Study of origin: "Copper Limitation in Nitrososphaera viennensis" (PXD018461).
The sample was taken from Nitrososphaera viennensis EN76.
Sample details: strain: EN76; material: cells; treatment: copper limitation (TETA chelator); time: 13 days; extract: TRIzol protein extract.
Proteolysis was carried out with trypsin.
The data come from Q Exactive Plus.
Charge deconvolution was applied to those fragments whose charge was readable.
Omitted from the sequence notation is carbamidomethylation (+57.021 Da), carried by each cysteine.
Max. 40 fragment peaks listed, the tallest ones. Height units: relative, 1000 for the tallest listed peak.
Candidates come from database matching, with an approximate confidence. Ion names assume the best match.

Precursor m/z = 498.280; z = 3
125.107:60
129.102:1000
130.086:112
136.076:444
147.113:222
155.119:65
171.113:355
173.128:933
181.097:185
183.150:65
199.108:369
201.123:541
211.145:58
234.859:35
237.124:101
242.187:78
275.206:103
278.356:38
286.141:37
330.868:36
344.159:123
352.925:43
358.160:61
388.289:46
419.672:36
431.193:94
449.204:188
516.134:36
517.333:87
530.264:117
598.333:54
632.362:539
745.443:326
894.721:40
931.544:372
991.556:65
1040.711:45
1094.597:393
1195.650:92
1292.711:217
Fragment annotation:
y(1) 147.113
y(2) 275.206
y(3) 388.289
y(4) 517.333
y(5) 632.362
y(6) 745.443
y(8) 931.544
y(9) 1094.597
y(10) 1195.650
y(10)++ 598.333
y(11) 1292.711
b(2) 201.123
y(1)-H2O 129.102
y(1)-NH3 130.086
a(2) 173.128
internal PT-CO 171.113
internal PT-H2O 181.097
internal PT 199.108
internal LK 242.187
internal SPT 286.141
internal IDE 358.160
internal SPTY 449.204
Imm-Y 136.076
Assignment: LSPTYSVIDELKK (0.99)
Calculated mass: 1491.8185 Da | Explained intensity: 86% | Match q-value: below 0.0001 | Stretches of unproven order: L1-S2, S6-V7